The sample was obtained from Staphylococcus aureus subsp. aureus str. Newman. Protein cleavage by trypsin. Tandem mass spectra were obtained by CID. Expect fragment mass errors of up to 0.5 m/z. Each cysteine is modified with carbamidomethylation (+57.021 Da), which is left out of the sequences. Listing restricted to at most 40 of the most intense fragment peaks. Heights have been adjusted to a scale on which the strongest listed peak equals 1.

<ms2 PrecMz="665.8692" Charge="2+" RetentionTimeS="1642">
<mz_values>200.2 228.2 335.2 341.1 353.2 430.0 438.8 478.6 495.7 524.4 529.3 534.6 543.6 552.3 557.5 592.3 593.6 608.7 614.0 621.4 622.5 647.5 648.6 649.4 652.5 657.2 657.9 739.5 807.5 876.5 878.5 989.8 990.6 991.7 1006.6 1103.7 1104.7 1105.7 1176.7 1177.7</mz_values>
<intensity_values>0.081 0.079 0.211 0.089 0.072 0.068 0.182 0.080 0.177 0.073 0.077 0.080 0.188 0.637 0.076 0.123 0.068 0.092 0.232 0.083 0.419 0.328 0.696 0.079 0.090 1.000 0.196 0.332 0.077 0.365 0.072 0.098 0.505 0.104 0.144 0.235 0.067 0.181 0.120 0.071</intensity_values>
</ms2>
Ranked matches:
1) NIINHSQAGAVAK(+8.01) - 99%
Elemental formula: C50[13C]6H95N17[15N]2O18
Calculated monoisotopic mass: 1329.7244 Da
Precursor error: -0.4 ppm
Matched intensity: 61%
Marked peaks: a_2 200.2; b_2 228.2; b_3 341.1; y_9-H2O++ 430.0; y_9++ 438.8; y_6 524.4; y_11-H2O++ 543.6; y_11++ 552.3; b_5 592.3; y_7 652.5; precursor-H2O++ 657.2; y_8 739.5; b_7 807.5; y_9 876.5; b_8 878.5; y_10 990.6; y_10 M+1 991.7; b_10 1006.6; y_11 1103.7; y_11 M+1 1104.7; b_11 1105.7; b_12 1176.7; b_12 M+1 1177.7